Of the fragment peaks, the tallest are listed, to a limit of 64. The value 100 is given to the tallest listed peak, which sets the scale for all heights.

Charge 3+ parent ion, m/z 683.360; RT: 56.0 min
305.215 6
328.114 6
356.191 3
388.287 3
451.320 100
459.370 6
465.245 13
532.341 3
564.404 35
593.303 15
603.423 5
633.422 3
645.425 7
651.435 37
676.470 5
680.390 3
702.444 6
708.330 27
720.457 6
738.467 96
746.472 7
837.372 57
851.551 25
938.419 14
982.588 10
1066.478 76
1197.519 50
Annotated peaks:
451.320 y1
738.467 y4
1066.478 b6
837.372 b4
1197.519 b7
651.435 y3
564.404 y2
708.330 b3
851.551 y5
593.303 b2
938.419 b5
465.245 b1
982.588 y6
305.215 intact tag
720.457 y4-H2O
633.422 y3-H2O
Suggested sequence: (+304.21)-C(+57.02)QDETQMISSLK(+304.21)
Confidence: confident, 99%
Close rivals: none
Chemical formula: C73[13C]14H148N18[15N]4O29S2
Theoretical neutral mass: 2047.0575 Da
Explained intensity: 91%
Cleavages seen: 11 of 11
From protein: Epidermal growth factor receptor substrate 15-like 1 (EPS15L1, Q9UBC2)
Taxon: Homo sapiens
Observed mass: 2047.058 Da
Order taken from the database: none

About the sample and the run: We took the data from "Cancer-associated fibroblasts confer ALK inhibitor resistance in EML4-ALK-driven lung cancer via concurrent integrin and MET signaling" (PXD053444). Source organism: Homo sapiens. Urea lysis, reduction/alkylation, Lys-C digestion, TMTpro 16-plex labelling, pooling, high-pH reversed-phase fractionation into 24 concatenated fractions; nanoLC C18 120-min gradient, Q Exactive HF-X, top-20 DDA. Sample details: run type: fraction series; extract: whole proteome (no phospho-enrichment); tmt channels: vehicle (DMSO) or ALK inhibitor (AL1), monoculture or coculture with fibroblasts, 4 replicates each; fraction: 12.